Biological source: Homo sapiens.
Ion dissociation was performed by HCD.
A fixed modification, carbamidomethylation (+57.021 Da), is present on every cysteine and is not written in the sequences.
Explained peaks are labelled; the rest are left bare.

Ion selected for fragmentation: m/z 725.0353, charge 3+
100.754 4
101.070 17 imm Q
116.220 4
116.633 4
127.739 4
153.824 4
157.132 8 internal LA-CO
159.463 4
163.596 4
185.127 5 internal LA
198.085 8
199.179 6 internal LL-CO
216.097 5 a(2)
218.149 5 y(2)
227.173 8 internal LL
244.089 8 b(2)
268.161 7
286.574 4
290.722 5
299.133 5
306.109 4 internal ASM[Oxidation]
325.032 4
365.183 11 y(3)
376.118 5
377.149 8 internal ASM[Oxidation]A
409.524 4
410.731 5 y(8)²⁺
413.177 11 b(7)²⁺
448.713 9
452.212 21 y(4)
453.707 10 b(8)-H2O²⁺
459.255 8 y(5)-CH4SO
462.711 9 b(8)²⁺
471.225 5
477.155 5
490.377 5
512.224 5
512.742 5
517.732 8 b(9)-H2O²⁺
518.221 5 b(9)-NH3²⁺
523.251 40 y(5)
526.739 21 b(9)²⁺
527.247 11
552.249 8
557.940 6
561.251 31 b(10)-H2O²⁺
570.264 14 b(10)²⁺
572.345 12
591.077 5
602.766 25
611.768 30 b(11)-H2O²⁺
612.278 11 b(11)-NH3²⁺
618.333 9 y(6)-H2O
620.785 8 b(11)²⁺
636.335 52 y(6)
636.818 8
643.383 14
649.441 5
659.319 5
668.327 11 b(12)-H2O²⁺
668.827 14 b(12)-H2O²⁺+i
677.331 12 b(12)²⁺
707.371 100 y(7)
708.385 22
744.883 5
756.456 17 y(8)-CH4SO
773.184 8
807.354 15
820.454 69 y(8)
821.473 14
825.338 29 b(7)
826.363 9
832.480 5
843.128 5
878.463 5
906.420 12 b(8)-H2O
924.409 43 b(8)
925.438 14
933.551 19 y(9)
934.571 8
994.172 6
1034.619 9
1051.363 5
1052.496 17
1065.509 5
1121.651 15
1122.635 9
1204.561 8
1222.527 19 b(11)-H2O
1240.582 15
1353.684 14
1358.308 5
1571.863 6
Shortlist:
- ENTNHTQVQSTLLALASM[Oxidation]AK (99%)
Mass error: -0.2 ppm | Matched intensity: 63% | Organism: Homo sapiens | Precursor neutral mass: 2172.084 Da